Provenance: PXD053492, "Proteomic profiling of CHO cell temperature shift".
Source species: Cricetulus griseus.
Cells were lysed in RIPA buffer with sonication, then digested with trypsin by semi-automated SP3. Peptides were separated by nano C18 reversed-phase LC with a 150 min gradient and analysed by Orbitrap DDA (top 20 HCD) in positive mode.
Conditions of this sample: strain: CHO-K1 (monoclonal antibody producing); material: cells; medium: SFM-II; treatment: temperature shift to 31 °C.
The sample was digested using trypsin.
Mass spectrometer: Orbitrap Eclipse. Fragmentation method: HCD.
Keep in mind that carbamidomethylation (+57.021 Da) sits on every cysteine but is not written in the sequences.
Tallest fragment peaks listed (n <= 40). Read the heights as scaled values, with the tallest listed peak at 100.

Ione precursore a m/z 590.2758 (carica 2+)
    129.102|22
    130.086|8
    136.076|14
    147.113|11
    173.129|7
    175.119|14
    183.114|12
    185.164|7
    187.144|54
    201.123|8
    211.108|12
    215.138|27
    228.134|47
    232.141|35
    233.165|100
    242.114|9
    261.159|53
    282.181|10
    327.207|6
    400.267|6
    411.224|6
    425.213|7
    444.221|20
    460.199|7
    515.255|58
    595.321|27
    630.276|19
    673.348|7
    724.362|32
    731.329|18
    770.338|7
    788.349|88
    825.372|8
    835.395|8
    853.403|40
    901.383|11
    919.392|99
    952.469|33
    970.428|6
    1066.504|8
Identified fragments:
| m/z | ion |
|---|---|
| 175.119 | y1+ +R |
| 232.141 | y2+ +G |
| 444.221 | y4+ +PD |
| 515.255 | y5+ +A |
| 630.276 | y6+ +D |
| 731.329 | y7+ +T |
| 788.349 | y8+ +G |
| 919.392 | y9+ +M |
| 460.199 | y9++ |
| 261.159 | b2+ +FL |
| 770.338 | y8-H2O+ |
| 901.383 | y9-H2O+ |
| 233.165 | a2+ |
Putative peptide: FLMGTDAPDGR
ID confidence: 0.99
Modified residues: none
Calculated monoisotopic mass: 1178.5390 Da
Mass error: -1.7 ppm
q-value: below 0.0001
Precursor neutral mass: 1178.537 Da
Likely co-fragmented peptide: LNVEEGLYSR (2+, m/z 590.30): b2+ 228.134, y3+ 425.213, y5+ 595.321, y6+ 724.362, y7+ 853.403, y8+ 952.469